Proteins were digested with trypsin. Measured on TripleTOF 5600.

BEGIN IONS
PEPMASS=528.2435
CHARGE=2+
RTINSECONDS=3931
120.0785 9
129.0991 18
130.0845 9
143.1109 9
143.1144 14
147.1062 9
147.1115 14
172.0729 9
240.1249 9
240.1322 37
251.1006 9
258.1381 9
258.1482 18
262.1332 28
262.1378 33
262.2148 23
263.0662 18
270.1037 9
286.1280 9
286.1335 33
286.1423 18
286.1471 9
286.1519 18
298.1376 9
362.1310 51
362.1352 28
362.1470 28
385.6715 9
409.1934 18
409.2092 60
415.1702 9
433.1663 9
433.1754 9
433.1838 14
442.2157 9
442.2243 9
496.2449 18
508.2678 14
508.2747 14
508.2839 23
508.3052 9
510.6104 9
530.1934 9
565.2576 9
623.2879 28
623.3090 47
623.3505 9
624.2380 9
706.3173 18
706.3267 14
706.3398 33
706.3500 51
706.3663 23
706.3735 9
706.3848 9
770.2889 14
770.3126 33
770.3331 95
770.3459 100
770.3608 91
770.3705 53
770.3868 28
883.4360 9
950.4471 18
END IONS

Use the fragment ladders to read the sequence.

The precursor's neutral mass is 1054.472 Da, given m/z 528.2435 and charge 2+.

For the y series, read from the C-terminus and start from water plus a proton (19.018):
y1 147.1115: +128.0937 = K
y2 262.1378: +115.0263 = D
y3 409.2092: +147.0714 = F
y4 508.2747: +99.0655 = V
y5 623.3090: +115.0343 = D
y6 770.3331: +147.0241 = M(+15.99)
y7 883.4360: +113.1029 = L/I
The whole peptide (MH+) lies 172.04 above the last y ion, matching a gap that fits D + G (order open)

Take a proton (1.007) as the start and read the b series from the N-terminus:
b? 286.1423: +285.1350 = a gap that fits E + R, or V + W (order open)
b? 433.1754: +147.0331 = M(+15.99)

Together the steps give [172.04]LM(+15.99)DVFDK, with each open stretch written as its mass. L = Leu or Ile.

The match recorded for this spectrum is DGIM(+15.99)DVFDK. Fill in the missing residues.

172.04 = DG (calculated 172.048)
The peptide's calculated mass is 1054.464 Da.

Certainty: 99%
Identified fragments: y6 770.33; y3 409.21; y5 623.31; y2 262.14; y6-CH4SO 706.34; internal M(+15.99)DV 362.14; a3 258.15; b3 286.14; y1 147.11; y4 508.27; F immonium 120.08; y1-NH3 130.08; y6++ 385.67; b4-H2O 415.17; b4 433.18; y7++ 442.22; b5-H2O 530.19; y7 883.44